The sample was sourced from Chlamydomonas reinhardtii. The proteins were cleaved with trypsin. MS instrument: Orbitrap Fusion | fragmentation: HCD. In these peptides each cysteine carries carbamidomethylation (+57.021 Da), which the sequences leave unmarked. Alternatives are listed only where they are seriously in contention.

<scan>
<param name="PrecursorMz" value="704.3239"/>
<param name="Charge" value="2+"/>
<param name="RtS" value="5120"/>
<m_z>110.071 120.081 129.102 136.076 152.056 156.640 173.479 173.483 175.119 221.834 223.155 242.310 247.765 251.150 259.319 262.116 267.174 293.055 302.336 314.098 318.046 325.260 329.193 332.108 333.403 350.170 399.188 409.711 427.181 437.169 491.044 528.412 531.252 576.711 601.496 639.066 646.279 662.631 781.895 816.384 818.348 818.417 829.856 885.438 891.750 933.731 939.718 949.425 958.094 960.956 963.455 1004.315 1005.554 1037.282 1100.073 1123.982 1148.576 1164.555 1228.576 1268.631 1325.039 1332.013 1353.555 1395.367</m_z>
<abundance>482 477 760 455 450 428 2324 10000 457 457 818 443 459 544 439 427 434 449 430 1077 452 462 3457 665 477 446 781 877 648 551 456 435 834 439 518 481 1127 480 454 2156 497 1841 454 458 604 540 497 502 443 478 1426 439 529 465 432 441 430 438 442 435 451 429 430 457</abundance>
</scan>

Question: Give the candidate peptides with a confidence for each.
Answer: EDSLFGLDSDPGR, probability 99%

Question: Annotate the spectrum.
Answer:
mz,ion
329.193,y3
816.384,y8
963.455,y9
646.279,y6
314.098,b3-H2O
531.252,y5
332.108,b3
427.181,b4-H2O
120.081,immonium F
175.119,y1